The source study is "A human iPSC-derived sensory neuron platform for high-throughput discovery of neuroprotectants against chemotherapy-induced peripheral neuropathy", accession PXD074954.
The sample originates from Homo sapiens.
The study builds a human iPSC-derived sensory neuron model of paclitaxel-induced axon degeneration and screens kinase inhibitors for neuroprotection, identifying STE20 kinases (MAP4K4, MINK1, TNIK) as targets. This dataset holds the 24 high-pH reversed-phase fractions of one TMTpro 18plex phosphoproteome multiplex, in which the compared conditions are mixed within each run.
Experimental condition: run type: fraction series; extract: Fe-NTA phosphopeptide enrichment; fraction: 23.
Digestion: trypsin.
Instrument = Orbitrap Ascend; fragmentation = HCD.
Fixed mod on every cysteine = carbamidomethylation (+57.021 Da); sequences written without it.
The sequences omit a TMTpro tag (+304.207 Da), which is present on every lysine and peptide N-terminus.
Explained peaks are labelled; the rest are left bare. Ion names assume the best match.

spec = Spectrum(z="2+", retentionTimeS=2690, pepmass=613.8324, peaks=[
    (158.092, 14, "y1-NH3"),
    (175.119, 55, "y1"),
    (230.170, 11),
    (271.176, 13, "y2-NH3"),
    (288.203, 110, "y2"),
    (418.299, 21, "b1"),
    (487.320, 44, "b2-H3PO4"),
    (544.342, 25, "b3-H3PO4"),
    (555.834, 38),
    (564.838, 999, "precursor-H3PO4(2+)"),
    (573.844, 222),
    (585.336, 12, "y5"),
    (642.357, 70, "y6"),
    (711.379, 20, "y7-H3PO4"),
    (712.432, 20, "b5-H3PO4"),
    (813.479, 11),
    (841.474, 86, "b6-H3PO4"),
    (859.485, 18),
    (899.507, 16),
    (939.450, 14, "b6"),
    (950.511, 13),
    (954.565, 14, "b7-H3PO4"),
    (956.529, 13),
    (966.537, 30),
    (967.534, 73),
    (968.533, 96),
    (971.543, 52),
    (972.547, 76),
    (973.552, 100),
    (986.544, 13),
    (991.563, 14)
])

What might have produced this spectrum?
1) LS[+79.9663]GPAELR, probability 0.90